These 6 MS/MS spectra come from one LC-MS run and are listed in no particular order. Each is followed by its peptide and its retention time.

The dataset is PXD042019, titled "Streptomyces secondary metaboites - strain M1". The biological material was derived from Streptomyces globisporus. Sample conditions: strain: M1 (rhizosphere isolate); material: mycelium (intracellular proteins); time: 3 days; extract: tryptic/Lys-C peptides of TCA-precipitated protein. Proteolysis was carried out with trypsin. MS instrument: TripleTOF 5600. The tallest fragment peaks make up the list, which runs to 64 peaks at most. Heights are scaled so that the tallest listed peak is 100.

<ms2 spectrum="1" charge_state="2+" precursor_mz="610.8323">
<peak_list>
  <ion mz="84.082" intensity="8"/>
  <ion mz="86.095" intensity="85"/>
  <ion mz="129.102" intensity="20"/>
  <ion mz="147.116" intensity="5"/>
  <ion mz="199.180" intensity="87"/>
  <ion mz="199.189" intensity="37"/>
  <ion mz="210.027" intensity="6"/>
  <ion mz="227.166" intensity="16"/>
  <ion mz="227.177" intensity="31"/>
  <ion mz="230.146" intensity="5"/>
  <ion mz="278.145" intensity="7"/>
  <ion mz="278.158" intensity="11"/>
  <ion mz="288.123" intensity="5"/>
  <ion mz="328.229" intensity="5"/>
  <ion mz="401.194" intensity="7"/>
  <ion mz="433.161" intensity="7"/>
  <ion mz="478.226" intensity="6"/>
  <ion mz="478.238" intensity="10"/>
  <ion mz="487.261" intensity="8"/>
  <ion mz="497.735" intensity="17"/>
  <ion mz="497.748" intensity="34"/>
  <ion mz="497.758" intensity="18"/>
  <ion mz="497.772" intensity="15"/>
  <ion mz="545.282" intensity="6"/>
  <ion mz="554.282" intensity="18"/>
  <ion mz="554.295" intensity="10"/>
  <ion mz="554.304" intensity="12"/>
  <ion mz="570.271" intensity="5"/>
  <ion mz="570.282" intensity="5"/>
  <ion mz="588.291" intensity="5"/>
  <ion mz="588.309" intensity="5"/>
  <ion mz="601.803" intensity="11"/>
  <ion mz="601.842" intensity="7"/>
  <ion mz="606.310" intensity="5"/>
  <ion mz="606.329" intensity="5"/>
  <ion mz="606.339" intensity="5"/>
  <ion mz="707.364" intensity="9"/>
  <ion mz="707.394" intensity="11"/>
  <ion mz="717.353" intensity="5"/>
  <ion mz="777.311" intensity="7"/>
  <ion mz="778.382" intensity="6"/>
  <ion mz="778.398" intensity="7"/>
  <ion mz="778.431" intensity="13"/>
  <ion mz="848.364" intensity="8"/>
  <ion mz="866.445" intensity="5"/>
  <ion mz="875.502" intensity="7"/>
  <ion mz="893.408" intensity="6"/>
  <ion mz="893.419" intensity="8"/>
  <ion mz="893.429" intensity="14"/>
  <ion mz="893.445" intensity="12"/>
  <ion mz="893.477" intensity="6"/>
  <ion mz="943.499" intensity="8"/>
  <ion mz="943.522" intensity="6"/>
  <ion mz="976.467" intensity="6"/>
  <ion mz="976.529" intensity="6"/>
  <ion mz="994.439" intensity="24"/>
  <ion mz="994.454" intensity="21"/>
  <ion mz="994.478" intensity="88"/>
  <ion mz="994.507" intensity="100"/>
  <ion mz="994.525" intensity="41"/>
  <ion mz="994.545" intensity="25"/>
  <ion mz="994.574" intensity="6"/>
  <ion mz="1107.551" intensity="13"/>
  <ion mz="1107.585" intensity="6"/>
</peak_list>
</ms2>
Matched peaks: [(147.116, "y1"), (278.158, "y2"), (478.238, "y4"), (606.329, "y5"), (707.364, "y6"), (778.398, "y7"), (893.445, "y8"), (994.478, "y9"), (497.748, "y9 2+"), (1107.585, "y10"), (554.295, "y10 2+"), (227.177, "b2"), (328.229, "b3"), (943.499, "b9"), (129.102, "y1-H2O"), (588.309, "y5-H2O"), (976.467, "y9-H2O"), (545.282, "y10-H2O 2+"), (199.180, "a2"), (288.123, "internal TDA"), (84.082, "K-NH3 immonium"), (86.095, "L/I immonium")]
Peptide candidates: {"IITDATKAEMK": "99%"}
Retention time: 23.0 min

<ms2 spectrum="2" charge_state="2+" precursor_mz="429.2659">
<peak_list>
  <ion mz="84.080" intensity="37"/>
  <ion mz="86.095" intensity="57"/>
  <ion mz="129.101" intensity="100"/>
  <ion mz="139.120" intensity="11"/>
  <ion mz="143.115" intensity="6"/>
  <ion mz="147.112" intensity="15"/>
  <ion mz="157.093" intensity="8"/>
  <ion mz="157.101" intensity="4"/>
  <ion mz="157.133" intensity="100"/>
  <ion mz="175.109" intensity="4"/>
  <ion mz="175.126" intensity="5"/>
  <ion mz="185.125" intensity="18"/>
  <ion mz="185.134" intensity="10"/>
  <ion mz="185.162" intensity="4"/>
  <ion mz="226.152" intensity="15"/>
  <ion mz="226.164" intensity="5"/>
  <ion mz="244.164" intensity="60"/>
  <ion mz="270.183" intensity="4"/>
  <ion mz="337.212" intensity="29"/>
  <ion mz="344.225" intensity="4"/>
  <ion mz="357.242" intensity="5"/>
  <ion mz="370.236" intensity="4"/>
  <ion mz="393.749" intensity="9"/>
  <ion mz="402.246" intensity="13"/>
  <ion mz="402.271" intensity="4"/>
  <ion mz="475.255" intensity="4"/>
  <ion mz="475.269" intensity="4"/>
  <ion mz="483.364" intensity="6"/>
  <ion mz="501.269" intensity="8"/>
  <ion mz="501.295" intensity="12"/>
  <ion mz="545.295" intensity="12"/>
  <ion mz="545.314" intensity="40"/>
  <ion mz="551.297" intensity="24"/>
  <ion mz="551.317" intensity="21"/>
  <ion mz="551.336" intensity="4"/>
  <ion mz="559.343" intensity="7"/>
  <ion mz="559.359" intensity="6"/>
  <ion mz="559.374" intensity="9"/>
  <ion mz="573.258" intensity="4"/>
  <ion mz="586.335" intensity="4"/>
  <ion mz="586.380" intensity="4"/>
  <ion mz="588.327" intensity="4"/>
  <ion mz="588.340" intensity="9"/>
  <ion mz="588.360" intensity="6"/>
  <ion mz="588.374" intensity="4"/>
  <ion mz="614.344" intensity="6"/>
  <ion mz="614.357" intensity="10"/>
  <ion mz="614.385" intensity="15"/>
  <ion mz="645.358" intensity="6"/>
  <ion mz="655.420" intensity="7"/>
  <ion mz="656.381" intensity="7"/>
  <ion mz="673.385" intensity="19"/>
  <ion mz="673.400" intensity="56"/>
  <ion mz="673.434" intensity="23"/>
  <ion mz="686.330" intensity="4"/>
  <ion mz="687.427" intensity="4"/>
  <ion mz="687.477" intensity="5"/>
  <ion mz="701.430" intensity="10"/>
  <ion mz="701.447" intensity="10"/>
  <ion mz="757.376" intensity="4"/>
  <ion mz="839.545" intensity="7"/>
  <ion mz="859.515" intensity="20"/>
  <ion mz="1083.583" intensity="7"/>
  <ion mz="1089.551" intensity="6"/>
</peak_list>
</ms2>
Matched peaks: [(147.112, "y1"), (244.164, "y2"), (545.314, "y5"), (673.400, "y6"), (337.212, "y6 2+"), (393.749, "y7 2+"), (185.125, "b2"), (501.295, "b5"), (129.101, "y1-H2O"), (656.381, "y6-NH3"), (157.133, "a2"), (84.080, "K-NH3 immonium"), (86.095, "L/I immonium")]
Peptide candidates: {"AIKGMIPK": "99%"}
Retention time: 28.8 min

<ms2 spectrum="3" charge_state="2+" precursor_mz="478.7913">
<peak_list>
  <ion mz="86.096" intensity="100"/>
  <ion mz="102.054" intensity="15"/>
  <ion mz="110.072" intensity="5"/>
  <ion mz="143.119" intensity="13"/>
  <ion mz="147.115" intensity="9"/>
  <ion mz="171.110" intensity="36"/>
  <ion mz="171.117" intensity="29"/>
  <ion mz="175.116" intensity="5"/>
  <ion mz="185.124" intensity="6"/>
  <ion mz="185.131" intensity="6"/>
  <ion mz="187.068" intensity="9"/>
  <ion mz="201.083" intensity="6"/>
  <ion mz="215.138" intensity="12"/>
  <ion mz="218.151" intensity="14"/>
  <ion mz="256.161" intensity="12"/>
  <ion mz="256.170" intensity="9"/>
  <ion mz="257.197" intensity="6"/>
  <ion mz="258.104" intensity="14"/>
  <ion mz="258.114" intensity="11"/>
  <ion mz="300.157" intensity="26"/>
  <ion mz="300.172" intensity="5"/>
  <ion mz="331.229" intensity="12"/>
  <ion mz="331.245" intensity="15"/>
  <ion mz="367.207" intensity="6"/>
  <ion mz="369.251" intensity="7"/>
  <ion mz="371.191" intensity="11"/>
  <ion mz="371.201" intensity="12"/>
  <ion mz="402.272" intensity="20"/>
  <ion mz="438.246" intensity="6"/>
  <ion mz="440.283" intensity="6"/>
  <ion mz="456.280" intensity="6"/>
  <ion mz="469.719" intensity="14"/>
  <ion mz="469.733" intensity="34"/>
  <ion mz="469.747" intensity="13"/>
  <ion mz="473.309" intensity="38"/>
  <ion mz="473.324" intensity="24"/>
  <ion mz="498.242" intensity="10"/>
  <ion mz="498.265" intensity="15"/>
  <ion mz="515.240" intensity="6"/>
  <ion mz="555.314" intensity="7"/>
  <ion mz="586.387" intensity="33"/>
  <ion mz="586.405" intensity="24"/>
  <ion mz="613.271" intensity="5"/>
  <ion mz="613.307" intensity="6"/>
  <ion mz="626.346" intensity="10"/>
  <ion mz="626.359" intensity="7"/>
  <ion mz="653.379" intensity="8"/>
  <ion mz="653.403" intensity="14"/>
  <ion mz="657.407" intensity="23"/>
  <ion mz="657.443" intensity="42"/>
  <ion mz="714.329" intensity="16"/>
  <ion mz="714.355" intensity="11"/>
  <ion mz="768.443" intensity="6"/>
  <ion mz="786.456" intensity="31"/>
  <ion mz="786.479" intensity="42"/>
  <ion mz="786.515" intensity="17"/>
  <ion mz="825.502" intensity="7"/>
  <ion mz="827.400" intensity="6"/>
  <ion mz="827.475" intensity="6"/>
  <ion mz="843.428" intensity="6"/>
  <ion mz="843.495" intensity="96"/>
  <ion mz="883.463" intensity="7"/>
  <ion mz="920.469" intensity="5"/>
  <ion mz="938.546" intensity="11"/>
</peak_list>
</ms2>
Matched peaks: [(147.115, "y1"), (218.151, "y2"), (331.229, "y3"), (402.272, "y4"), (473.309, "y5"), (586.387, "y6"), (786.479, "y8"), (843.495, "y9"), (171.110, "b2"), (300.157, "b3"), (371.191, "b4"), (555.314, "b6"), (626.346, "b7"), (456.280, "y5-NH3"), (143.119, "a2"), (369.251, "internal LAAL"), (86.096, "L/I immonium"), (102.054, "E immonium")]
Peptide candidates: {"LGEALAALAK": "99%"}
Retention time: 30.6 min

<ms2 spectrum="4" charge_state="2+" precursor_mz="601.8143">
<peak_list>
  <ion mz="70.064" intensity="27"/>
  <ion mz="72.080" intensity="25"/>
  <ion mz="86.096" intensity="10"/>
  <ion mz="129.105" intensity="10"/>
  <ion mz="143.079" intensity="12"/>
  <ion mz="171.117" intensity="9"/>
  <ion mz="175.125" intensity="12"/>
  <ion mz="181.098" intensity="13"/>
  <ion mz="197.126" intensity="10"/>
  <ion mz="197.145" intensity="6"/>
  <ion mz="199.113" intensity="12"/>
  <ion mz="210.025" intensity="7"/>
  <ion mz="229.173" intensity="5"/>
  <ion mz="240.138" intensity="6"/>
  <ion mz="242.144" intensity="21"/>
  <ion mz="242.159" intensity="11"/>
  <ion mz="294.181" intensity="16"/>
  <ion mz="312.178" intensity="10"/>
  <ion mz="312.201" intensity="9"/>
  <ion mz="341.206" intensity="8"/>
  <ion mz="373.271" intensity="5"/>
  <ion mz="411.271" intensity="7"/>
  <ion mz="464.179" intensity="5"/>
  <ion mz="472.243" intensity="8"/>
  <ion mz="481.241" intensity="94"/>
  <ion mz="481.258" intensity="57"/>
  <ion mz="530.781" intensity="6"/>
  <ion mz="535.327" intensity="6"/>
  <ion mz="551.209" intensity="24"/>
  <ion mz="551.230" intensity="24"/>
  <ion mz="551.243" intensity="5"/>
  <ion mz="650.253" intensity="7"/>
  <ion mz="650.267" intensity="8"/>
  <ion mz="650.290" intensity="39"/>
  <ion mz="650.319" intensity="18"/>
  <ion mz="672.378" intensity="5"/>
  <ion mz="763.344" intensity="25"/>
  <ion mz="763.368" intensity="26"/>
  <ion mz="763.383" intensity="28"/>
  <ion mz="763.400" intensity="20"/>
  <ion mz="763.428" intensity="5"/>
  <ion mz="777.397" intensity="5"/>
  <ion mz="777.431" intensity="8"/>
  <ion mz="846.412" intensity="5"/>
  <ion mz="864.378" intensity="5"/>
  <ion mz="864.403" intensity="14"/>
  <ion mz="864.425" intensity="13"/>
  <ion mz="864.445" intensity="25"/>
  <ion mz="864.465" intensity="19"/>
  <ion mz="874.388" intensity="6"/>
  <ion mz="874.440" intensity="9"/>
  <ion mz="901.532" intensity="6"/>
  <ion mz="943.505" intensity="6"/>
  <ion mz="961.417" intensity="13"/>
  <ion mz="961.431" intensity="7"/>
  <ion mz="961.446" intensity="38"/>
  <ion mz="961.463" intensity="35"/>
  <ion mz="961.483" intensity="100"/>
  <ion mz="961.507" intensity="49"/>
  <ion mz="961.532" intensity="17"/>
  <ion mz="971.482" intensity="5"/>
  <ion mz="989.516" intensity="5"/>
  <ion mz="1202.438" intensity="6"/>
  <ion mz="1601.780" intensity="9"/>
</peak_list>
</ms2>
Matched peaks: [(551.230, "y4"), (650.290, "y5"), (763.383, "y6"), (864.425, "y7"), (961.483, "y8"), (481.241, "y8 2+"), (530.781, "y9 2+"), (143.079, "b2"), (846.412, "y7-H2O"), (472.243, "y8-H2O 2+"), (535.327, "b6-H2O"), (70.064, "P immonium"), (72.080, "V immonium"), (86.096, "L/I immonium")]
Peptide candidates: {"AAVPTLVSC(cam)ER": "99%"}
Retention time: 24.1 min

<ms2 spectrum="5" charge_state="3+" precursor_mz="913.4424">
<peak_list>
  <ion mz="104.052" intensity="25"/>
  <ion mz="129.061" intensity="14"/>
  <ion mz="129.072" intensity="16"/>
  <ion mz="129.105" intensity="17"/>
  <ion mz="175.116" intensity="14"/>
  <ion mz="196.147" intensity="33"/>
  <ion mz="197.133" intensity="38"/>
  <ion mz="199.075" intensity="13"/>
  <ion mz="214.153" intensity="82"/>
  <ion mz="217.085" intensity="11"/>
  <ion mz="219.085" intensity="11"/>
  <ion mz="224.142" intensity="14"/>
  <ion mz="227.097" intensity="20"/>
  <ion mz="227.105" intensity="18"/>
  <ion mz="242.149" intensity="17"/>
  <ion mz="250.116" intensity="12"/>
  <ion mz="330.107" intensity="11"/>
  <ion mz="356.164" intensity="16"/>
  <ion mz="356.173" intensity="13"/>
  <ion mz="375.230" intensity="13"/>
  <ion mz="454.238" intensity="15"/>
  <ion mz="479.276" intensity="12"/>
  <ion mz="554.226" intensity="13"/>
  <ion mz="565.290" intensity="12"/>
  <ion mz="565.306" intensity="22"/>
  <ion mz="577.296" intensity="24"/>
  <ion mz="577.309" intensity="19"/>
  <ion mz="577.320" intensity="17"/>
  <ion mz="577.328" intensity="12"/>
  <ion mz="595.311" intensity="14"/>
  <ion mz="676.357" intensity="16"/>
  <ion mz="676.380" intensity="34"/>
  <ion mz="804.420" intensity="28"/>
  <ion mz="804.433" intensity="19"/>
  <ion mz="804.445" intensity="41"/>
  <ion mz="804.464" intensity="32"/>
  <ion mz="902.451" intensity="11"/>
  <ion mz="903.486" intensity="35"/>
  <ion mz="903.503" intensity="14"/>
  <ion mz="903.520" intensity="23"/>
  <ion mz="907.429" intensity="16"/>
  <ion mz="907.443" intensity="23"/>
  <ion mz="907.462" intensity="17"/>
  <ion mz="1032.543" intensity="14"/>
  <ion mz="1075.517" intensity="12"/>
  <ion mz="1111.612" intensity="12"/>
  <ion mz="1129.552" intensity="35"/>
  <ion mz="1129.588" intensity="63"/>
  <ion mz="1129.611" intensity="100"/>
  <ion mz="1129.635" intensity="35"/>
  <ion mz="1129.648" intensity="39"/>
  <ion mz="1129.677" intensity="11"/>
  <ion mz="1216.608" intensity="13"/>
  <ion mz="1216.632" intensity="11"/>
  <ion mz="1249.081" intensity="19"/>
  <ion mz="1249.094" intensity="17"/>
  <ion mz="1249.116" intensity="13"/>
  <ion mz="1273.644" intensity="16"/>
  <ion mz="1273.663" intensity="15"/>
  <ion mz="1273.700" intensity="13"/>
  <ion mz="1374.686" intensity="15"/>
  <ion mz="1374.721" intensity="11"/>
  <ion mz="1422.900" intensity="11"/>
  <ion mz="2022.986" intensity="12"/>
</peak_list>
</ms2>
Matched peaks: [(175.116, "y1"), (375.230, "y3"), (577.309, "y5"), (676.380, "y6"), (804.445, "y7"), (903.503, "y8"), (1032.543, "y9"), (1129.611, "y10"), (565.306, "y10 2+"), (1216.632, "y11"), (1273.663, "y12"), (1374.721, "y13"), (902.451, "y17 2+"), (1075.517, "y20 2+"), (1249.094, "y23 2+"), (242.149, "b2"), (1111.612, "y10-H2O"), (224.142, "b2-H2O"), (356.164, "b3-NH3"), (214.153, "a2"), (907.443, "parent-H2O 3+"), (104.052, "M immonium")]
Peptide candidates: {"QIMSEFAQKEGDTGSPEVQVAMLSR": "95%"}
Retention time: 38.6 min

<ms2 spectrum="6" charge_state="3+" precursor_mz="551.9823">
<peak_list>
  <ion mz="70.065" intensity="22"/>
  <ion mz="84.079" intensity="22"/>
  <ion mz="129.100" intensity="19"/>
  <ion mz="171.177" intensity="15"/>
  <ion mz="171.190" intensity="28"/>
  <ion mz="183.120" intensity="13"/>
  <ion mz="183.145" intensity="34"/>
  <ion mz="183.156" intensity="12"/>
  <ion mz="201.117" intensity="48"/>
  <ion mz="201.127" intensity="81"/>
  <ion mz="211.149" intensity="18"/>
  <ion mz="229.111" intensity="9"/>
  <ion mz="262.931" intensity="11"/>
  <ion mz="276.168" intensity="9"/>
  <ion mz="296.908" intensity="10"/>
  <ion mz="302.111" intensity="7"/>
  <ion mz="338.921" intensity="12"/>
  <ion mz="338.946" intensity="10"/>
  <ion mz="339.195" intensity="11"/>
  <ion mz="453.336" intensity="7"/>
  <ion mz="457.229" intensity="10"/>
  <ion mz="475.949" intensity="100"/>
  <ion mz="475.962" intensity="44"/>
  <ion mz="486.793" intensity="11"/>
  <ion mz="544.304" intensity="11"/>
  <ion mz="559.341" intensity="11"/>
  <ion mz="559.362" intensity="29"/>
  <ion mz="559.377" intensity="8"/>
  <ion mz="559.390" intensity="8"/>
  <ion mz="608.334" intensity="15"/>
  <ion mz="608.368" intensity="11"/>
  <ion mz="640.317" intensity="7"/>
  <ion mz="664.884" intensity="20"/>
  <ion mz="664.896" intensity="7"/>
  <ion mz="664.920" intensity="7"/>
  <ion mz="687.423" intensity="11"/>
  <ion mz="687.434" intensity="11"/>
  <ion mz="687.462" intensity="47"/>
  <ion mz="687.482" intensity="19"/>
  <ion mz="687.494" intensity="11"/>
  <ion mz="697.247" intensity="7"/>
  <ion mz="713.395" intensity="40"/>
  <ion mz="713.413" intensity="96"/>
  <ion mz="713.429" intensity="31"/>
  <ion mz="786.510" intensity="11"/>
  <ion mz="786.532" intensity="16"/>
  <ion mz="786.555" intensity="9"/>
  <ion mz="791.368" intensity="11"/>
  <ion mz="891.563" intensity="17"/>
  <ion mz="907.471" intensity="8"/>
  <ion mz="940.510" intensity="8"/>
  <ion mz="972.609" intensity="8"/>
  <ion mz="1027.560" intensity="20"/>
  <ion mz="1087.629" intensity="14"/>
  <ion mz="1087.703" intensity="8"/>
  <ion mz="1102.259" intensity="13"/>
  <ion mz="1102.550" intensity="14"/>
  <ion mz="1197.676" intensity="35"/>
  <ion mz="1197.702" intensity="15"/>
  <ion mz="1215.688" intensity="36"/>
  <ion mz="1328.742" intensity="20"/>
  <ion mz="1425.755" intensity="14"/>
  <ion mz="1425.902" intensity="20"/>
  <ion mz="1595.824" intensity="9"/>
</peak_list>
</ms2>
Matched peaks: [(276.168, "y2"), (559.362, "y5"), (687.462, "y6"), (786.510, "y7"), (972.609, "y8"), (1087.629, "y9"), (1215.688, "y10"), (608.334, "y10 2+"), (1328.742, "y11"), (664.884, "y11 2+"), (713.413, "y12 2+"), (475.949, "y12 3+"), (1197.676, "y10-H2O"), (201.127, "a2"), (70.065, "P immonium")]
Peptide candidates: {"DLPIQDWVKLAVTR": "99%"}
Retention time: 54.7 min